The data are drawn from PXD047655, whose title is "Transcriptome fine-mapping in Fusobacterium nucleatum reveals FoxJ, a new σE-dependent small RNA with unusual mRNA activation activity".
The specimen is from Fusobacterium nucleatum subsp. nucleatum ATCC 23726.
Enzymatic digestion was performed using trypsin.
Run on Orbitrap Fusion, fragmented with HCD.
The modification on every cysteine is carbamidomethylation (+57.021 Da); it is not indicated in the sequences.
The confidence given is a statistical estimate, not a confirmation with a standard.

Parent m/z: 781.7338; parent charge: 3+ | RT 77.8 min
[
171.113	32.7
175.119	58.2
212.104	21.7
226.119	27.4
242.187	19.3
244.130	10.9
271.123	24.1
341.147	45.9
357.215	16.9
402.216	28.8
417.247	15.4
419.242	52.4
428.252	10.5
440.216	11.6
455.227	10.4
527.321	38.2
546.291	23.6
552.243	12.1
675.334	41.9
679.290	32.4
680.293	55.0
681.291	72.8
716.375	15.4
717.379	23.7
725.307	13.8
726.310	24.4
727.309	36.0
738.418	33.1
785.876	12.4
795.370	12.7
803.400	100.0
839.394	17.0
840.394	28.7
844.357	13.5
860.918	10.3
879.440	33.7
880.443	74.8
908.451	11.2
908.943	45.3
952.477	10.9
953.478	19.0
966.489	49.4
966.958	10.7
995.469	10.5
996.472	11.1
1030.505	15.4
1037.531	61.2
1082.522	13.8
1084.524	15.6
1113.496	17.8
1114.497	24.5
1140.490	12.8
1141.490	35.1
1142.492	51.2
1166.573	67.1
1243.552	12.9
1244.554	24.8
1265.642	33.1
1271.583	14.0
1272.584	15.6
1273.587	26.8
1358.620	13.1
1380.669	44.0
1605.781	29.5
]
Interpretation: VAIKDPNPQDVEAYKEELER (0.99)
Mods: none | Calculated mass: 2342.1754 Da | Intensity explained: 46% | Bonds covered: 14 of 19 | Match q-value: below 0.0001 | Protein match: Peptidyl-prolyl cis-trans isomerase (HMPREF0397_1674, D5REN9) | Organism: Fusobacterium nucleatum | Precursor neutral mass: 2342.180 Da | Stretches of unproven order: V1-A2, K4-D5, P6-N7, P8-Q9, L18-E19
Identified fragments:
[
171.113	32.7 = b2
175.119	58.2 = y1
212.104	21.7 = ?
226.119	27.4 = ?
242.187	19.3 = ?
244.130	10.9 = ?
271.123	24.1 = ?
341.147	45.9 = int PQD
357.215	16.9 = int IKD
402.216	28.8 = y6++
417.247	15.4 = y3
419.242	52.4 = ?
428.252	10.5 = int AIKD
440.216	11.6 = int PQDV
455.227	10.4 = int KDPN
527.321	38.2 = b5
546.291	23.6 = y4
552.243	12.1 = int PNPQD
675.334	41.9 = y5
679.290	32.4 = ?
680.293	55.0 = ?
681.291	72.8 = ?
716.375	15.4 = ?
717.379	23.7 = ?
725.307	13.8 = ?
726.310	24.4 = ?
727.309	36.0 = ?
738.418	33.1 = b7
785.876	12.4 = ?
795.370	12.7 = ?
803.400	100.0 = y13++
839.394	17.0 = ?
840.394	28.7 = ?
844.357	13.5 = ?
860.918	10.3 = ?
879.440	33.7 = ?
880.443	74.8 = ?
908.451	11.2 = ?
908.943	45.3 = y15++
952.477	10.9 = ?
953.478	19.0 = ?
966.489	49.4 = y7
966.958	10.7 = ?
995.469	10.5 = ?
996.472	11.1 = ?
1030.505	15.4 = y17++
1037.531	61.2 = y8
1082.522	13.8 = ?
1084.524	15.6 = ?
1113.496	17.8 = ?
1114.497	24.5 = ?
1140.490	12.8 = ?
1141.490	35.1 = ?
1142.492	51.2 = ?
1166.573	67.1 = y9
1243.552	12.9 = ?
1244.554	24.8 = ?
1265.642	33.1 = y10
1271.583	14.0 = ?
1272.584	15.6 = ?
1273.587	26.8 = ?
1358.620	13.1 = ?
1380.669	44.0 = y11
1605.781	29.5 = y13
]